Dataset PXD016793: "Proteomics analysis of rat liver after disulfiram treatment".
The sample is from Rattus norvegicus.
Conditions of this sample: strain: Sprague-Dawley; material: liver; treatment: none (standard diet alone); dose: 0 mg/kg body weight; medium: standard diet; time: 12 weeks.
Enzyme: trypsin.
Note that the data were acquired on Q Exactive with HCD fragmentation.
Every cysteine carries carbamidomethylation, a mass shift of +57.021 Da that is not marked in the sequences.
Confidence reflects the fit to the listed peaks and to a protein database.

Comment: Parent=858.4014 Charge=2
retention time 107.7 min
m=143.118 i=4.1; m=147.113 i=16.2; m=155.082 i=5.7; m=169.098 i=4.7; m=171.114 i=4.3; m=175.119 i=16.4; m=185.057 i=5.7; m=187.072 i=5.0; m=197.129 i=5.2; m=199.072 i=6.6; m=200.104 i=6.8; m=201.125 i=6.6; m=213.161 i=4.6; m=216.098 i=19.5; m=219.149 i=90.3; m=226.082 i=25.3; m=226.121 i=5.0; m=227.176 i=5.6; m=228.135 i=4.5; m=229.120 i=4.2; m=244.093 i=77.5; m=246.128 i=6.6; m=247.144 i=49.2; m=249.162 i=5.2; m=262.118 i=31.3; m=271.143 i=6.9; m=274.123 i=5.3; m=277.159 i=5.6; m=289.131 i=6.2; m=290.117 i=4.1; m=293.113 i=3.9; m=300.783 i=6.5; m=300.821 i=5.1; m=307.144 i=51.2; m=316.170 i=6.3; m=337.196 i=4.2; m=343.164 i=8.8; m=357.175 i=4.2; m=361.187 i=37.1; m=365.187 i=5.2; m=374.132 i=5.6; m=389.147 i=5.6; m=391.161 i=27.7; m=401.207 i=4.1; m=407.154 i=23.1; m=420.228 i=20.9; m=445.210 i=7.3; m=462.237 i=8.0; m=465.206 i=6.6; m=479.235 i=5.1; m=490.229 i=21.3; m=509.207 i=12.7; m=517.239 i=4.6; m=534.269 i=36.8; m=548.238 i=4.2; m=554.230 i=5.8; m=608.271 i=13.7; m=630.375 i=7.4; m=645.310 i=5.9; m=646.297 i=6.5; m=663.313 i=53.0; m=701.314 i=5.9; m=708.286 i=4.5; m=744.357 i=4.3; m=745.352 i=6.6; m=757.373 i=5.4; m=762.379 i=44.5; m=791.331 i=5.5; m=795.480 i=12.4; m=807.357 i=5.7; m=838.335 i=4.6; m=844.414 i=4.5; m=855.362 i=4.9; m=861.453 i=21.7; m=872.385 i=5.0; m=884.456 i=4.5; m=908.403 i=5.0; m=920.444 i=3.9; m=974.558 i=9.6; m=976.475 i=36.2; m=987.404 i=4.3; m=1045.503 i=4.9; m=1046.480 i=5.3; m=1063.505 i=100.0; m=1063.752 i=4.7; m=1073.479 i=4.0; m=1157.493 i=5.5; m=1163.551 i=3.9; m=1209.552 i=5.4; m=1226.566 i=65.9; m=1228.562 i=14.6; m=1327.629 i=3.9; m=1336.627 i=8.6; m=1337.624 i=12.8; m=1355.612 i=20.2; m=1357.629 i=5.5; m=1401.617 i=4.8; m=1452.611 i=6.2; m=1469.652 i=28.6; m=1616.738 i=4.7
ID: VFNEYSDVVENLCK (firm)
Chemical formula: C75H114N18O26S
Mass error: +0.6 ppm
Explained intensity: 72%
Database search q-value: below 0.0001
Protein match: UDP-glucuronosyltransferase 2B1 (Ugt2b1, P09875)
Location: 116-129
Neutral mass: 1714.788 Da
Order not fixed by the main ion series: none
Marked peaks:
* 1063.505 = y9+
* 219.149 = a2+
* 244.093 = internal NE
* 1226.566 = y10+
* 663.313 = y5+
* 307.144 = y2+
* 247.144 = b2+
* 762.379 = y6+
* 361.187 = b3+
* 534.269 = y4+
* 976.475 = y8+
* 262.118 = internal FN
* 1469.652 = y12+
* 391.161 = internal FNE
* 226.082 = internal NE-H2O
* 407.154 = internal NEY
* 861.453 = y7+
* 490.229 = b4+
* 420.228 = y3+
* 1355.612 = y11+
* 216.098 = internal NE-CO
* 147.113 = y1+
* 462.237 = a4+
* 246.128 = internal LC-CO
* 745.352 = y6-NH3+
* 201.125 = internal VE-CO
* 289.131 = y2-H2O+
* 389.147 = internal NEY-H2O
* 1209.552 = y10-NH3+
* 1046.480 = y9-NH3+
* 274.123 = internal LC
* 1045.503 = y9-H2O+
* 1616.738 = y13+
* 517.239 = y4-NH3+
* 228.135 = internal NL
* 844.414 = y7-NH3+
* 229.120 = internal VE
* 357.175 = internal ENL
* 290.117 = y2-NH3+
* 293.113 = internal EY